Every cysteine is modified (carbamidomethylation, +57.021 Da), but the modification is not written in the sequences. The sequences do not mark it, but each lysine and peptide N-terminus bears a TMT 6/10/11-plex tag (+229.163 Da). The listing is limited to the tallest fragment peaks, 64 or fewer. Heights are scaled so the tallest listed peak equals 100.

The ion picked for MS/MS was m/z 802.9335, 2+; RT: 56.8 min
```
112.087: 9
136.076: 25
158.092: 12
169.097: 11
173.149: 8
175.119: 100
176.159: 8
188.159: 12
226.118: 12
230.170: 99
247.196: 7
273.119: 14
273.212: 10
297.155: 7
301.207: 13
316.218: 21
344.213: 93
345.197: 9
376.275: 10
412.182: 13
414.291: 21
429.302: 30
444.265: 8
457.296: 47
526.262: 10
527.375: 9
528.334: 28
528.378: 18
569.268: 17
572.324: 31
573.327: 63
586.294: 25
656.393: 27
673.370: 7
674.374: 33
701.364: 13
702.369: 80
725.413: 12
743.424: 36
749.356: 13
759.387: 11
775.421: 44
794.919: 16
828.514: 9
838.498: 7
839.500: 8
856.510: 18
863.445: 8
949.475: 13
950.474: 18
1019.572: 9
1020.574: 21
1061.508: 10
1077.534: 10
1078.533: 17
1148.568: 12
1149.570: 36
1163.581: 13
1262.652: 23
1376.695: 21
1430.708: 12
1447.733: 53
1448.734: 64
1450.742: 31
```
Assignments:
175.119	y1
230.170	intact tag
344.213	b1
457.296	b2
743.424	b5
429.302	a2
528.334	b3
656.393	b4
586.294	y6
136.076	Y immonium
316.218	a1
856.510	b6
569.268	y6-NH3
273.119	y2-NH3
749.356	y7
412.182	internal-PAGAD
949.475	y9
158.092	y1-NH3
226.118	internal-PAG
1148.568	y11
725.413	b5-H2O
1077.534	y10
1019.572	b7
112.087	R-NH3 immonium
828.514	a6
838.498	b6-H2O
297.155	internal-PAGA
Ranked matches:
  NLAQSIYPAGADR (prob. 0.99)
Calculated monoisotopic mass: 1603.8521 Da
Error: +0.2 ppm
Backbone bonds with an ion: 8 of 12
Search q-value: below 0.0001
Observed mass: 1603.852 Da

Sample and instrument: Taxon: Drosophila melanogaster. Protein digestion was performed with trypsin. The mass spectrometer used was Orbitrap Fusion, with HCD as the fragmentation method.